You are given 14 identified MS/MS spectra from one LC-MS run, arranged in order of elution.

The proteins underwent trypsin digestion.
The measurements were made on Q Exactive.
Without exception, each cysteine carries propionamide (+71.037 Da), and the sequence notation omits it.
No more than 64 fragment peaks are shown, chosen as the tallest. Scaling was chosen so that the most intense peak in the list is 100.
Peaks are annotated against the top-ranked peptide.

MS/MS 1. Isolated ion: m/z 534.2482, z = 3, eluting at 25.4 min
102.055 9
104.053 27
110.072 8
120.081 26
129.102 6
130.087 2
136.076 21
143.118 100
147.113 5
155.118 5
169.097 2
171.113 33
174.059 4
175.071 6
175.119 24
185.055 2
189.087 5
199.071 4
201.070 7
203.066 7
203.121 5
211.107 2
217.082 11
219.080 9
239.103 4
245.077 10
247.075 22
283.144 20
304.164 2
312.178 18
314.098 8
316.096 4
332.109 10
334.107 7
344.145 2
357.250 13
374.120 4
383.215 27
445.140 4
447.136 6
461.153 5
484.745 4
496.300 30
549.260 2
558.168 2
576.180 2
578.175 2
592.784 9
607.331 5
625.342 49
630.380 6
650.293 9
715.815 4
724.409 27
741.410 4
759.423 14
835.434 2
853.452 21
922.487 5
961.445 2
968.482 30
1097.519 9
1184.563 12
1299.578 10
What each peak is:
ion	m/z
y(1) +R	175.119
y(2) +H	312.178
y(3) +A	383.215
y(4) +L	496.300
y(5) +E	625.342
y(6) +V	724.409
y(7) +E	853.452
y(8) +D	968.482
y(8)++	484.745
y(9) +E	1097.519
y(9)++	549.260
y(10) +S	1184.563
y(10)++	592.784
y(11) +D	1299.578
y(11)++	650.293
y(12)++ +M	715.815
b(2) +AV	171.113
y(5)-H2O	607.331
y(7)-H2O	835.434
a(2)	143.118
internal DS-CO	175.071
internal DS-H2O	185.055
internal SE-CO	189.087
internal SE-H2O	199.071
internal DS	203.066
internal SE	217.082
internal MD-CO	219.080
internal ED	245.077
internal MD	247.075
internal DSE-H2O	314.098
internal MDS-H2O	316.096
internal DSE	332.109
internal MDS	334.107
internal DEV	344.145
internal EDE	374.120
internal DSED	447.136
internal SEDE	461.153
immonium E	102.055
immonium M	104.053
immonium H	110.072
Call: AVMDSEDEVELAHR - 0.99

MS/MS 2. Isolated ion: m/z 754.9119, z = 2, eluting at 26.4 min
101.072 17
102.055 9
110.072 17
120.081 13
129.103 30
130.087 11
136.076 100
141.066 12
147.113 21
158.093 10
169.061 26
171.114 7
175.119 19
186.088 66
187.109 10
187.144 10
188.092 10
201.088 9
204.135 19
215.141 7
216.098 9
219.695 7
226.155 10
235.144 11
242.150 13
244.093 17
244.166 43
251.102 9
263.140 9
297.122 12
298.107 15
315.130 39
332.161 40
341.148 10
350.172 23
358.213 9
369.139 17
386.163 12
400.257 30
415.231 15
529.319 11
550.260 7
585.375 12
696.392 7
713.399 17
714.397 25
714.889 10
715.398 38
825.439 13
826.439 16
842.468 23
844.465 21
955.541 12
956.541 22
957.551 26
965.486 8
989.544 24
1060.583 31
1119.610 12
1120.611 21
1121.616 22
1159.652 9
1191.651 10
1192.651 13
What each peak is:
ion	m/z
y(1) +K	147.113
y(2) +G	204.135
y(4) +PV	400.257
y(6) +GK	585.375
y(8) +EQ	842.468
y(9) +F	989.544
y(10) +A	1060.583
y(11) +V	1159.652
b(2) +VS	187.109
b(3) +Y	350.172
y(1)-H2O	129.103
y(1)-NH3	130.087
b(3)-H2O	332.161
internal EQG-H2O	297.122
internal EQG	315.130
immonium Q	101.072
immonium E	102.055
immonium F	120.081
immonium Y	136.076
Call: VSYVAFEQGKPVGK - 0.99

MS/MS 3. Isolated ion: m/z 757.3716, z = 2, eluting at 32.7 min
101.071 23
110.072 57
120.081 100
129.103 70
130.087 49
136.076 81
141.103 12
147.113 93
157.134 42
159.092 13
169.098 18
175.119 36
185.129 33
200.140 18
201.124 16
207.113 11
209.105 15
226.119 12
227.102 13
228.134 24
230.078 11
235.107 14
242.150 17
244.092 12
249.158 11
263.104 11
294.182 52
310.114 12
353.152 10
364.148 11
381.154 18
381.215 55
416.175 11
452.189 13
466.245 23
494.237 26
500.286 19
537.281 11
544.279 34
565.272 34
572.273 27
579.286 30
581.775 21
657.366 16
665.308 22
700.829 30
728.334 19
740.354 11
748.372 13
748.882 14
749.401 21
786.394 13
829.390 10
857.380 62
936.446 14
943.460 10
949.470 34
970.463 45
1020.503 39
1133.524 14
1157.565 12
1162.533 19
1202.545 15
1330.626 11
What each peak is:
ion	m/z
y(1) +K	147.113
y(2) +F	294.182
y(3) +S	381.215
y(4) +Y	544.279
y(5) +I	657.366
y(7) +YE	949.470
y(8) +A	1020.503
y(9) +H	1157.565
y(9)++	579.286
y(11)++ +GD	665.308
y(12)++ +A	700.829
b(2) +LA	185.129
b(3) +G	242.150
b(5) +DH	494.237
b(6) +A	565.272
b(7) +Y	728.334
b(8) +E	857.380
b(9) +I	970.463
b(10) +Y	1133.524
y(1)-H2O	129.103
y(1)-NH3	130.087
b(11)-H2O	1202.545
a(2)	157.134
a(6)	537.281
a(8)	829.390
prec-H2O++	748.372
internal AY-CO	207.113
internal HA	209.105
internal AY	235.107
internal AGD	244.092
internal GDH	310.114
internal AYE	364.148
internal AGDH	381.154
immonium H	110.072
immonium F	120.081
immonium Y	136.076
Call: LAGDHAYEIYSFK - 0.99

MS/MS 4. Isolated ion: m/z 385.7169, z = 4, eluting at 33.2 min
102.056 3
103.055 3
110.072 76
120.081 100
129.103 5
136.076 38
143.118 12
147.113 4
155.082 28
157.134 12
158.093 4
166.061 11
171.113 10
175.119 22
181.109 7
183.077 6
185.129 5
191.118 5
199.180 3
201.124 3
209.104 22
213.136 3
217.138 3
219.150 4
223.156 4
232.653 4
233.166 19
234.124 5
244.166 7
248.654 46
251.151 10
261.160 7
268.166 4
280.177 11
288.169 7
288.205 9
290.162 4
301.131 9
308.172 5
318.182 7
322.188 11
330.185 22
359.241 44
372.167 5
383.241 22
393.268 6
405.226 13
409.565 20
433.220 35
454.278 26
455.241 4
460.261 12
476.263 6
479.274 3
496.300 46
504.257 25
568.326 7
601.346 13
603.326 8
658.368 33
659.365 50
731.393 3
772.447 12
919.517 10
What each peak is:
ion	m/z
y(1) +R	175.119
y(2) +I	288.205
y(3) +A	359.241
y(4) +H	496.300
y(4)++	248.654
y(5) +Y	659.365
y(5)++	330.185
y(6) +L	772.447
y(7) +F	919.517
y(7)++	460.261
y(10)+++ +HAV	409.565
y(1)-NH3	158.093
y(4)-NH3	479.274
b(2)-H2O	183.077
b(4)-H2O	433.220
b(5)-H2O	504.257
b(6)-H2O	603.326
a(1)	102.056
internal AV-CO	143.118
internal AI-CO	157.134
internal AV	171.113
internal HA-CO	181.109
internal AI	185.129
internal HA	209.104
internal IH-CO	223.156
internal FL-CO	233.166
internal IH	251.151
internal FL	261.160
internal YH	301.131
internal HAV	308.172
internal AVF	318.182
internal AIH	322.188
internal YHA	372.167
internal HAVF	455.241
immonium H	110.072
immonium F	120.081
immonium Y	136.076
Call: EAIHAVFLYHAIR - 0.99

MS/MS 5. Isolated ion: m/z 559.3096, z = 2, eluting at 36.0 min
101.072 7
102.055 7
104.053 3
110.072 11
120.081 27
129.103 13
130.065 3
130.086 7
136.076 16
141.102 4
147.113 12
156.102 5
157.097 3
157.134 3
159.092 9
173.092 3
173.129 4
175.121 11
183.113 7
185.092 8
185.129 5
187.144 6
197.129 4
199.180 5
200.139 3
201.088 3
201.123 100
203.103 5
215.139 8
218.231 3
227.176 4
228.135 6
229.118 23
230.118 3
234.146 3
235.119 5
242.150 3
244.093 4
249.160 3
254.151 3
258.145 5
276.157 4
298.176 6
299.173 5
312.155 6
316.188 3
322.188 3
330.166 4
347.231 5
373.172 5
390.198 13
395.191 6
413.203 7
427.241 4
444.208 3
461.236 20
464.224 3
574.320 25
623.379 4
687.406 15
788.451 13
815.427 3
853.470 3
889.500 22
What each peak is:
ion	m/z
y(1) +K	147.113
y(2) +E	276.157
y(3) +N	390.198
y(4) +A	461.236
y(5) +L	574.320
y(6) +I	687.406
y(7) +T	788.451
y(8) +T	889.500
b(2) +DI	229.118
b(3) +T	330.166
y(1)-H2O	129.103
y(1)-NH3	130.086
y(2)-H2O	258.145
y(3)-NH3	373.172
y(4)-NH3	444.208
b(3)-H2O	312.155
b(4)-H2O	413.203
a(2)	201.123
internal LA-CO	157.134
internal TT-H2O	185.092
internal LA	185.129
internal IT-CO	187.144
internal IT-H2O	197.129
internal IL-CO	199.180
internal TT	203.103
internal IT	215.139
internal IL	227.176
internal NE	244.093
internal ITT-H2O	298.176
internal LAN	299.173
internal ITT	316.188
immonium E	102.055
Call: DITTILANEK - 0.99

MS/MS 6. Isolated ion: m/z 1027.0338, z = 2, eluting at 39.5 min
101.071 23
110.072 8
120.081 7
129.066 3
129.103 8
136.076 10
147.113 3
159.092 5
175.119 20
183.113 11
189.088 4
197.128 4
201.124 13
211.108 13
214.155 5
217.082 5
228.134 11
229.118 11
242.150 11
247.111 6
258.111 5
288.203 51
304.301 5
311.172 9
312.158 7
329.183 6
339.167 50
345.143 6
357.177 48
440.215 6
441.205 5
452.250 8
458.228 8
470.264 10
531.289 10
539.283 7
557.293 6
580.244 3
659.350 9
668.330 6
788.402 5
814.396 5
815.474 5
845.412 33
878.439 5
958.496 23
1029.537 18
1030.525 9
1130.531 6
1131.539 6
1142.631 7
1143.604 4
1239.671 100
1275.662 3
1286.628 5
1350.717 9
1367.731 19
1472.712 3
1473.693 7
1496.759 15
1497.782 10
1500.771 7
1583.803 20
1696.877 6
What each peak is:
ion	m/z
y(1) +R	175.119
y(2) +L	288.203
y(5) +GAD	531.289
y(6) +Q	659.350
y(8) +GE	845.412
y(9) +L	958.496
y(10) +A	1029.537
y(12) +PL	1239.671
y(13) +Q	1367.731
y(15) +SE	1583.803
y(16) +L	1696.877
b(2) +EV	229.118
b(3) +Q	357.177
b(4) +L	470.264
b(5) +S	557.293
b(7) +EQ	814.396
b(2)-H2O	211.108
b(3)-H2O	339.167
b(4)-H2O	452.250
b(5)-H2O	539.283
b(6)-H2O	668.330
a(2)	201.124
a(3)	329.183
internal GA	129.066
internal SE-CO	189.088
internal QL-CO	214.155
internal SE	217.082
internal VQ	228.134
internal QL	242.150
internal EQ	258.111
internal SEQ	345.143
internal QLSE	458.228
immonium Q	101.071
Call: EVQLSEQPLALGEQGADLR - 0.99

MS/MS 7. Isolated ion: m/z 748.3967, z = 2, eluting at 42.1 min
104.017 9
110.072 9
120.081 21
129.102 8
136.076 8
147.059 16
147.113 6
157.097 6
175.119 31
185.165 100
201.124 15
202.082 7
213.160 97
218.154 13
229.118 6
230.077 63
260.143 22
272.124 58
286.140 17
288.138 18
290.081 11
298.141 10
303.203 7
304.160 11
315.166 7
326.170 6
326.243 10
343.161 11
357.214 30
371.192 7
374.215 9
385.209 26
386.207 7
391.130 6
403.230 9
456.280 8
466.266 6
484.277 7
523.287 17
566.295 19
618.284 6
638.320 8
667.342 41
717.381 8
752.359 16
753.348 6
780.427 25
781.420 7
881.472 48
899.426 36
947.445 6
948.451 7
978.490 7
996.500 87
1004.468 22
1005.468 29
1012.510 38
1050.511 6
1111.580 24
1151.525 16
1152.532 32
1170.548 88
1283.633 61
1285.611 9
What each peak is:
ion	m/z
y(1) +R	175.119
y(2) +E	304.160
y(3) +V	403.230
y(4) +Y	566.295
y(5) +T	667.342
y(6) +L	780.427
y(7) +T	881.472
y(8) +D	996.500
y(9) +C	1170.548
y(10) +L	1283.633
b(2) +LV	213.160
b(3) +L	326.243
y(3)-NH3	386.207
y(8)-H2O	978.490
y(9)-H2O	1152.532
a(2)	185.165
internal VE-CO	201.124
internal VE	229.118
internal LC-CO	260.143
internal LC	288.138
internal CD	290.081
internal CDT	391.130
immonium Y	136.076
Call: LVLCDTLTYVER - 0.99
Apparently also in the isolation window: VGDIVIFNDGYGVK, charge 2, m/z 748.40; its peaks: y(1) 147.113, b(2) 157.097, b(3) 272.124, y(3) 303.203, b(4) 385.209, y(4) 466.266, b(5) 484.277, y(5) 523.287, y(6) 638.320, y(7) 752.359, y(8) 899.426, y(9) 1012.510, y(10) 1111.580

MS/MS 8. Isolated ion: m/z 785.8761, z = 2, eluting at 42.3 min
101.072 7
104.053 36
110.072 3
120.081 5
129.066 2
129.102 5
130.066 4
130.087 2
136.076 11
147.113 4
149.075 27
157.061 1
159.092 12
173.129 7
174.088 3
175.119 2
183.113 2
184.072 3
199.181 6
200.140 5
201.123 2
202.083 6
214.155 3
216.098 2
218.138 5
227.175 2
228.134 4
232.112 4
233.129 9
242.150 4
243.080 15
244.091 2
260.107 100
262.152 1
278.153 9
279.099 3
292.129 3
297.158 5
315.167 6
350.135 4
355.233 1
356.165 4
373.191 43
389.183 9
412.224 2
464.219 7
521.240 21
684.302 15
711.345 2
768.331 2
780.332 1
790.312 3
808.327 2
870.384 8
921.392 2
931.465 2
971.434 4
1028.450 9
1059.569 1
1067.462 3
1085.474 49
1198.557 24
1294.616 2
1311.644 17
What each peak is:
ion	m/z
y(1) +K	147.113
y(2) +M	278.153
y(4) +GE	464.219
y(5) +G	521.240
y(6) +Y	684.302
y(7) +W	870.384
y(8) +T	971.434
y(9) +G	1028.450
y(10) +G	1085.474
y(11) +I	1198.557
y(12) +L	1311.644
b(2) +MQ	260.107
b(3) +L	373.191
y(1)-H2O	129.102
y(1)-NH3	130.087
y(3)-H2O	389.183
y(10)-H2O	1067.462
y(12)-NH3	1294.616
y(13)-H2O++	711.345
b(2)-NH3	243.080
b(3)-NH3	356.165
a(2)	232.112
internal LI-CO	199.181
internal QL-CO	214.155
internal GGT	216.098
internal LI	227.175
internal IGG	228.134
internal QL	242.150
internal GGE	244.091
internal QLI	355.233
immonium Q	101.072
immonium M	104.053
immonium Y	136.076
immonium W	159.092
Call: MQLIGGTWYGGEMK - 0.99

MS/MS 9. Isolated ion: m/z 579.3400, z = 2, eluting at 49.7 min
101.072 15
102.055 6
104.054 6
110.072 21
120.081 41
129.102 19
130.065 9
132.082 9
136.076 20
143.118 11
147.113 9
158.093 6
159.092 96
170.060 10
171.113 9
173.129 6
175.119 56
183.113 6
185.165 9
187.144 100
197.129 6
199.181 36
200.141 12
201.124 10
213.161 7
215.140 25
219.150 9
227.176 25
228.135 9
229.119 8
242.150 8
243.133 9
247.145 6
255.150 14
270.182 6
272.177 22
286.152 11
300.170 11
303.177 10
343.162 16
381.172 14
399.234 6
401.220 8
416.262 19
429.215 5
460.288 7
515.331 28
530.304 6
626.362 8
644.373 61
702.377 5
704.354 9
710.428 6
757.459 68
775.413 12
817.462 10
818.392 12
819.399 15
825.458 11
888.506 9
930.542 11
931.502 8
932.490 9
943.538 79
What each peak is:
ion	m/z
y(1) +R	175.119
y(2) +Q	303.177
y(3) +L	416.262
y(4) +V	515.331
y(5) +E	644.373
y(6) +L	757.459
y(7) +W	943.538
b(2) +TL	215.140
b(3) +W	401.220
y(1)-NH3	158.093
y(2)-NH3	286.152
y(3)-NH3	399.234
y(5)-H2O	626.362
b(2)-H2O	197.129
a(2)	187.144
internal VL-CO	185.165
internal EV-CO	201.124
internal VL	213.161
internal EV	229.119
internal LQ	242.150
internal LE	243.133
internal LW-CO	272.177
internal LW	300.170
internal WLE	429.215
immonium Q	101.072
immonium E	102.055
immonium W	159.092
Call: TLWLEVLQR - 0.99

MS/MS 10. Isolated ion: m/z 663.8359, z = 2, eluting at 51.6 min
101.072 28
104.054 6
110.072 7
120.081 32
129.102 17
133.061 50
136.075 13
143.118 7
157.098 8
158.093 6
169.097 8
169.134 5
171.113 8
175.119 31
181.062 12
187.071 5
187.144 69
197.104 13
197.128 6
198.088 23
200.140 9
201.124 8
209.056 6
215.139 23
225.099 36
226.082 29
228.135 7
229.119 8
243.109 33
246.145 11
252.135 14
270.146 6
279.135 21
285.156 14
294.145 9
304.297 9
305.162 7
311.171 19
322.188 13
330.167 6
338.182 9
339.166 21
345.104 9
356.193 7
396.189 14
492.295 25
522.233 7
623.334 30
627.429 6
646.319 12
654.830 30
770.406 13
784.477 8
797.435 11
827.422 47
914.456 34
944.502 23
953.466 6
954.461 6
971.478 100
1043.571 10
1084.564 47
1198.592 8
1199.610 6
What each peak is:
ion	m/z
y(1) +R	175.119
y(2) +F	322.188
y(4) +GL	492.295
y(5) +M	623.334
y(6) +F	770.406
y(7) +G	827.422
y(8) +S	914.456
y(9) +G	971.478
y(10) +L	1084.564
b(2) +QN	243.109
b(3) +L	356.193
y(1)-NH3	158.093
y(2)-NH3	305.162
y(9)-H2O	953.466
y(9)-NH3	954.461
b(2)-H2O	225.099
b(2)-NH3	226.082
b(3)-H2O	338.182
b(3)-NH3	339.166
b(4)-NH3	396.189
a(1)	101.072
prec-H2O++	654.830
internal LG-CO	143.118
internal LG	171.113
internal NL-CO	200.140
internal NL	228.135
immonium M	104.054
immonium F	120.081
Call: QNLGSGFMGLFR - 0.99
Apparently also in the isolation window: GVQVFFTQVFR, charge 2, m/z 664.36; its peaks: b(2) 157.098, b(3) 285.156, y(6) 797.435, y(7) 944.502, y(8) 1043.571

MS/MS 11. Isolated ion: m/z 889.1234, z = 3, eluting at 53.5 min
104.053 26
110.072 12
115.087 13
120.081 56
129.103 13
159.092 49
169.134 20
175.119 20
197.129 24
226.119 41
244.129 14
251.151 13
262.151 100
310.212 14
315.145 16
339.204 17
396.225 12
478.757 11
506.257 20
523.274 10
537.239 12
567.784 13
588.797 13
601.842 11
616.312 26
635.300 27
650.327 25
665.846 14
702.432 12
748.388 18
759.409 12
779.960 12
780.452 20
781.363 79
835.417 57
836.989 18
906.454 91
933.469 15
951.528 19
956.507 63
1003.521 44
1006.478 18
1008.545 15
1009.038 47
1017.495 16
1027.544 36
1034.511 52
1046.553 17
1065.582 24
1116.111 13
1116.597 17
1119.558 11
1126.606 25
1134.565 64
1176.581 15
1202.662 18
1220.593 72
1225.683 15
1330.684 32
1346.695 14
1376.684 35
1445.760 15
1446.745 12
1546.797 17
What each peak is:
ion	m/z
y(1) +R	175.119
y(4) +ETT	506.257
y(5) +E	635.300
y(6) +I	748.388
y(7) +S	835.417
y(8) +A	906.454
y(9) +Q	1034.511
y(10) +W	1220.593
y(12) +GV	1376.684
y(14) +GL	1546.797
b(2) +LH	251.151
b(5) +DGN	537.239
b(6) +L	650.327
b(7) +M	781.363
b(9) +PQ	1006.478
b(10) +L	1119.558
b(11) +G	1176.581
b(11)++	588.797
b(13) +LG	1346.695
b(14) +V	1445.760
y(9)-NH3	1017.495
internal PQ	226.119
internal WQ	315.145
internal PQL	339.204
internal PQLG	396.225
immonium M	104.053
immonium H	110.072
immonium W	159.092
Call: LHDGNLMPQLGLGVWQASIEETTR - 0.99

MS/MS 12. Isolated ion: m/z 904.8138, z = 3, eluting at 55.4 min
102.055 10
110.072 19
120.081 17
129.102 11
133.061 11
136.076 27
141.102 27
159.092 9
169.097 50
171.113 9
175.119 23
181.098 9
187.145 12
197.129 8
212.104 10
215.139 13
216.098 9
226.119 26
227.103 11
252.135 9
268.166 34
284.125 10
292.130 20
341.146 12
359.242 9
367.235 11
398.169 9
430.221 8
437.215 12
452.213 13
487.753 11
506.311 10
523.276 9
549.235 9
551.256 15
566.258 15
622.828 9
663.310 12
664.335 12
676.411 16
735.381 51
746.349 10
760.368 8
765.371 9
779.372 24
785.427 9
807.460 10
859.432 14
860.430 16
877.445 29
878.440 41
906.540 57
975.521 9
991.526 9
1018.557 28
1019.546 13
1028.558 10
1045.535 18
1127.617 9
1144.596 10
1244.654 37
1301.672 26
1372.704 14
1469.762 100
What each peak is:
ion	m/z
y(1) +R	175.119
y(3) +AL	359.242
y(4) +F	506.311
y(6) +GL	676.411
y(7) +M	807.460
y(9) +NP	1018.557
y(11) +PE	1244.654
y(11)++	622.828
y(12) +G	1301.672
y(13) +A	1372.704
y(14) +P	1469.762
y(14)++	735.381
b(2) +YQ	292.130
b(6)	663.310
b(8) +TL	877.445
b(10) +PA	1045.535
b(11) +V	1144.596
b(7)-H2O	746.349
b(8)-H2O	859.432
b(8)-NH3	860.430
internal PA-CO	141.102
internal PA	169.097
internal AV	171.113
internal TL-CO	187.145
internal VP	197.129
internal NP	212.104
internal TL	215.139
internal QS	216.098
internal PAG	226.119
internal PE	227.103
internal PAV	268.166
internal GPE	284.125
internal PEN	341.146
internal PAVV	367.235
internal GPEN	398.169
internal PAGPE	452.213
internal PAGPEN	566.258
immonium E	102.055
immonium F	120.081
immonium Y	136.076
Call: YQSQGVTLPAVVPAGPENPMGLFALR - 0.99

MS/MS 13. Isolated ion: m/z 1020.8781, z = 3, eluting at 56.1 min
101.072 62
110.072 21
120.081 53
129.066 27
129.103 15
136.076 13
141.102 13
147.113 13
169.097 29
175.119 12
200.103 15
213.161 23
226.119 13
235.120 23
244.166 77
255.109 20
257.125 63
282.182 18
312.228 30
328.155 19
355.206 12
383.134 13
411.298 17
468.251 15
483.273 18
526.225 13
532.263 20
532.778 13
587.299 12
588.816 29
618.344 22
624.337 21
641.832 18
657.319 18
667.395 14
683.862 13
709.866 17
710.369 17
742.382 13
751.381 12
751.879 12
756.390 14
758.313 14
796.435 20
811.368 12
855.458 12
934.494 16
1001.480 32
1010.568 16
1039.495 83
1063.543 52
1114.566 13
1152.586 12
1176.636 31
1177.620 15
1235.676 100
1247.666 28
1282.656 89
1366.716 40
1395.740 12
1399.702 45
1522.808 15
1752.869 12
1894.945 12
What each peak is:
ion	m/z
y(1) +K	147.113
y(3) +HA	355.206
y(4) +Q	483.273
y(6) +AI	667.395
y(7) +E	796.435
y(9) +TI	1010.568
y(11) +PQ	1235.676
y(11)++	618.344
y(12) +M	1366.716
y(12)++	683.862
y(14) +GV	1522.808
y(16) +DD	1752.869
y(18) +AA	1894.945
b(2) +GA	129.066
b(3) +Q	257.125
b(4) +A	328.155
b(7) +TDI	657.319
b(8) +V	756.390
b(9) +V	855.458
y(1)-H2O	129.103
b(6)-H2O	526.225
a(2)	101.072
internal IVV	312.228
internal VVLV	411.298
immonium H	110.072
Call: GAQATDIVVLVVAADDGVMPQTIEAIQHAK - 0.99

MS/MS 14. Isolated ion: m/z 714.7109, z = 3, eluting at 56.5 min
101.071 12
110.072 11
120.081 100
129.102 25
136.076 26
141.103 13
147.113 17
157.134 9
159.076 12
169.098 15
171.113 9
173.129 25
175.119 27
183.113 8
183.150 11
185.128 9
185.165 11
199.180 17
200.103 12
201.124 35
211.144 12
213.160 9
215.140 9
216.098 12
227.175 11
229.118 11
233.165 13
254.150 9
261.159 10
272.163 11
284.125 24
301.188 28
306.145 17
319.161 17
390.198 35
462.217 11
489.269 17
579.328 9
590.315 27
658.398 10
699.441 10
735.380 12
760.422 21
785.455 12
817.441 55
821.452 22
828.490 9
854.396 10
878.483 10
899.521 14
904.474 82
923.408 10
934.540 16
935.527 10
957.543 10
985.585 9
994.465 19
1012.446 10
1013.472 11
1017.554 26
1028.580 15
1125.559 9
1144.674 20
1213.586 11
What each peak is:
ion	m/z
y(1) +K	147.113
y(3) +GD	319.161
y(4) +A	390.198
y(5) +V	489.269
y(6) +T	590.315
y(8) +GL	760.422
y(9) +G	817.441
y(10) +S	904.474
y(11) +L	1017.554
b(2) +TG	159.076
b(3) +F	306.145
b(11)	1125.559
y(1)-H2O	129.102
b(10)-H2O	994.465
internal AL-CO	157.134
internal GL	171.113
internal LS-CO	173.129
internal LS-H2O	183.113
internal AL	185.128
internal LL-CO	199.180
internal LS	201.124
internal LT	215.140
internal LL	227.175
immonium F	120.081
Call: TGFFSSNLSALLSGGLTVAGDK - 0.99